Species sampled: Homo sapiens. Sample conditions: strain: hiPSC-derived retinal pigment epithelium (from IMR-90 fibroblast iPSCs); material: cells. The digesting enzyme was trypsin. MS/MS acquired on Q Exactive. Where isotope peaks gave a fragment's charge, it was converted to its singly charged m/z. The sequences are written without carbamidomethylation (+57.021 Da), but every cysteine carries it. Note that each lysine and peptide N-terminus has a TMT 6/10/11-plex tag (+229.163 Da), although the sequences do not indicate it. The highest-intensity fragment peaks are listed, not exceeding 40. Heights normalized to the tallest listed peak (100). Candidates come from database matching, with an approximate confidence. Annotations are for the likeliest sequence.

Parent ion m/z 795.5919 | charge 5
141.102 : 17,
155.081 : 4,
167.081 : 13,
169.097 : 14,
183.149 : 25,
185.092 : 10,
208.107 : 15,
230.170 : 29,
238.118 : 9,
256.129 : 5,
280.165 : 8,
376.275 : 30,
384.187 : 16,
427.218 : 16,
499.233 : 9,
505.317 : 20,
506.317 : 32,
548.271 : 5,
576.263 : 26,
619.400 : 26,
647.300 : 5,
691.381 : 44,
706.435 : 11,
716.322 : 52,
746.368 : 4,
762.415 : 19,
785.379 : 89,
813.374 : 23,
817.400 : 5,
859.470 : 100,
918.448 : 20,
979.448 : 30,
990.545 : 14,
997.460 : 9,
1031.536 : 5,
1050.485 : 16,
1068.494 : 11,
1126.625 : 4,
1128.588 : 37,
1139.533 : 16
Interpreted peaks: 376.275 y1 +K; 505.317 y2 +E; 691.381 y4 +GE; 762.415 y5 +A; 859.470 y6 +P; 1126.625 y9 +GPI; 576.263 b3 +CGE; 647.300 b4 +A; 716.322 b5-H3PO4; 813.374 b6-H3PO4; 997.460 b8-H3PO4; 1068.494 b9-H3PO4; 1139.533 b10-H3PO4; 548.271 a3; 141.102 int PA-CO; 155.081 int GP; 167.081 int PS-H2O; 169.097 int PA; 185.092 int PS; 238.118 int PSA-H2O; 256.129 int PSA; 384.187 int PASQ; 427.218 int PSLE; 230.170 tag ion
Proposed peptide: CGEAS(ph)PPSAACGSPASQLVATPSLELGPIPAGEEK
Assignment confidence: 90%
Modifications: phosphorylation on S5; Formula: C161[13C]8H276N41[15N]2O60PS2; Calculated mass: 3972.9256 Da; Precursor error: -0.6 ppm; Matched intensity: 59%; Backbone bonds with an ion: 8 of 34; Protein's organism: Homo sapiens